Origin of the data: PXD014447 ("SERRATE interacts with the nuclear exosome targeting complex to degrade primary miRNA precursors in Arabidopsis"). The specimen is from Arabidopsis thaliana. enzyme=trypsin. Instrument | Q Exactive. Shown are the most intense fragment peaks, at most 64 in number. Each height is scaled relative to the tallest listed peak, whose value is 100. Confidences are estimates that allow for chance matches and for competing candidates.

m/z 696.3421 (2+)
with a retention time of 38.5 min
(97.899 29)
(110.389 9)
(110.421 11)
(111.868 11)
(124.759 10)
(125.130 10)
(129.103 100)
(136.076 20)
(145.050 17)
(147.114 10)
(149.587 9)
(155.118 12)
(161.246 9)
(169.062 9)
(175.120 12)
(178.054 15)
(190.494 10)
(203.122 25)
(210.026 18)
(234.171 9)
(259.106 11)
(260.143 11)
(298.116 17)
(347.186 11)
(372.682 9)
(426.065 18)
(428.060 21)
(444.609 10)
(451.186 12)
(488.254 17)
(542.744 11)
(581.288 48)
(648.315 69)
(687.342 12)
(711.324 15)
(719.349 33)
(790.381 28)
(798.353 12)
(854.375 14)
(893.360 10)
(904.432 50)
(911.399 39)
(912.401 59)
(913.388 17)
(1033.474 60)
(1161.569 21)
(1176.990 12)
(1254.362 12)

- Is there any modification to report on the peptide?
  No, none to report.

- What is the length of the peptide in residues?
  Number of residues: 13.

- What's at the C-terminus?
  R, arginine.

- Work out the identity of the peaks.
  {"y1": 175.12, "y6": 648.32, "y7": 719.35, "y8": 790.38, "y9": 904.43, "y10": 1033.47, "y11": 1161.57, "y11²⁺": 581.29, "b4": 488.25, "a2": 203.12, "precursor-H2O²⁺": 687.34}

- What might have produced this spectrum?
  VMKENAAPMSASR
P(correct): 99%
Alternatives: none

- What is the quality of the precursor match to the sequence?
  By calculation the m/z is 696.3421, which means an error of 0.0 ppm.